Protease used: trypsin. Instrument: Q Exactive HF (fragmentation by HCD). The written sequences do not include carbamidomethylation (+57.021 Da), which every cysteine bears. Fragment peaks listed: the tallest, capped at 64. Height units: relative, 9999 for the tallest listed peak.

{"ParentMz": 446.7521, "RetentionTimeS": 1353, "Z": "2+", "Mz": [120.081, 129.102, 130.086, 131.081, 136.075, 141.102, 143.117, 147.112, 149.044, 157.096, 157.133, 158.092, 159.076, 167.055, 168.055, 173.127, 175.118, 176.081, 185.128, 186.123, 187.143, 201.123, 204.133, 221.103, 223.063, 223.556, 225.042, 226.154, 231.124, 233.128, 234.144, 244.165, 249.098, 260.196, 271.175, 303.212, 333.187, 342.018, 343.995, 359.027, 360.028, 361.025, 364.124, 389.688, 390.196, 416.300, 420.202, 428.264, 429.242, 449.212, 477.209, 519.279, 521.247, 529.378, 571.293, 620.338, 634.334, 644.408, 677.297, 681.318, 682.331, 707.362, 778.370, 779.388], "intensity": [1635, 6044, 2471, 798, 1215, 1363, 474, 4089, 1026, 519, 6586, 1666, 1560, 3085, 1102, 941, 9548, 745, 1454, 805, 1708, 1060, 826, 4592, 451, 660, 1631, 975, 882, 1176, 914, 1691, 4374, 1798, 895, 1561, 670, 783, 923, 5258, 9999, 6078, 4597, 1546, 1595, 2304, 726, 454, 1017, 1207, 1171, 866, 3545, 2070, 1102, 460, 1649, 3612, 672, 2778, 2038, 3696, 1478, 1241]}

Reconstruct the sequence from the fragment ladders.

Taking the precursor at m/z 446.7521 with its charge of 2+, we get a neutral mass of 891.490 Da.

From the C-terminus, the y series, with water plus one proton (19.018) as its origin:
y1 175.118: +156.100 = R
y2 303.212: +128.094 = K
y3 416.300: +113.088 = L/I
y4 529.378: +113.078 = L/I
y5 644.408: +115.030 = D
Final y -> MH+: 248.09 = a gap (could be M(+15.99) + T, in either order)

b series, reading in from the N-terminus, initial value a proton (1.007):
b2 249.098: +248.091 = a gap (could be M(+15.99) + T, in either order)
b3 364.124: +115.026 = D
b4 477.209: +113.085 = L/I
Last b ion to whole peptide (MH+, less water): 397.28 = an open gap

These steps get as far as (248.091 Da)DLLKR, leaving the gaps open. L = Leu or Ile.

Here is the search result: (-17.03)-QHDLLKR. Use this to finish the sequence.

248.091 = (-17.03)-QH (calculated 248.091)
The peptide's calculated mass is 891.493 Da.

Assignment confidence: 0.99
Ion assignments: {"158.092": "y1-NH3", "175.118": "y1", "221.103": "a2", "249.098": "b2", "303.212": "y2", "364.124": "b3", "416.300": "y3", "449.212": "a4", "477.209": "b4", "529.378": "y4", "644.408": "y5"}